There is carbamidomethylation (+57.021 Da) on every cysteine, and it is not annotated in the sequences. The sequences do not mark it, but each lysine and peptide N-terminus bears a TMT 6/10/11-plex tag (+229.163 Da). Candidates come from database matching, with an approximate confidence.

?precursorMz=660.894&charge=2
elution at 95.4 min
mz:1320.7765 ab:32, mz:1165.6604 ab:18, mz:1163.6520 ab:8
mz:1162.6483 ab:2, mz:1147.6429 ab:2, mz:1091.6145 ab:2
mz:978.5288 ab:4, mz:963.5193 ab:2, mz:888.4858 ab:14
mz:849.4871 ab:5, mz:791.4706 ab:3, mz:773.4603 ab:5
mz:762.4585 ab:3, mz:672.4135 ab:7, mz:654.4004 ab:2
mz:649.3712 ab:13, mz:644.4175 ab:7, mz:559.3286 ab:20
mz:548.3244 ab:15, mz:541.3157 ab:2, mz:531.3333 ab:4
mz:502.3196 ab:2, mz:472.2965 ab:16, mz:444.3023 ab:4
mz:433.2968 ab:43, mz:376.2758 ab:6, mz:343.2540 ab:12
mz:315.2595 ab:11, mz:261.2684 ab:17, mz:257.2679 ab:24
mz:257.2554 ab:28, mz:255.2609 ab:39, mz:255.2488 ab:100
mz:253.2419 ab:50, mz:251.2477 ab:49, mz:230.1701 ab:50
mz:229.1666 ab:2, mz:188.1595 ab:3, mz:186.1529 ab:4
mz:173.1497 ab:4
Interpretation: LESITN[Deamidated]GK
Reliability: confident, 99%
Modified residues: deamidation on N6
Formula: C52[13C]8H103N11[15N]2O19
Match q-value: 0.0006
Species: Cyprinodon variegatus
Explained peaks: 376.2758 y1 +K | 433.2968 y2 +G | 548.3244 y3 +N[Deamidated] | 649.3712 y4 +T | 762.4585 y5 +I | 849.4871 y6 +S | 978.5288 y7 +E | 343.2540 b1 +L | 472.2965 b2 +E | 559.3286 b3 +S | 672.4135 b4 +I | 773.4603 b5 +T | 888.4858 b6 +N[Deamidated] | 541.3157 b3-H2O | 654.4004 b4-H2O | 315.2595 a1 | 444.3023 a2 | 531.3333 a3 | 644.4175 a4 | 1320.7765 prec | 230.1701 whole tag

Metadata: Sample: Cyprinodon variegatus. Experimental condition: run type: fraction series; material: liver; sex: male; TMT mix: 5 ethinyl estradiol 100 ng/L pools and 5 solvent control (DMSO) pools; time: 7 days exposure. The peptides come from proteins digested with trypsin. Run on LTQ Orbitrap Elite.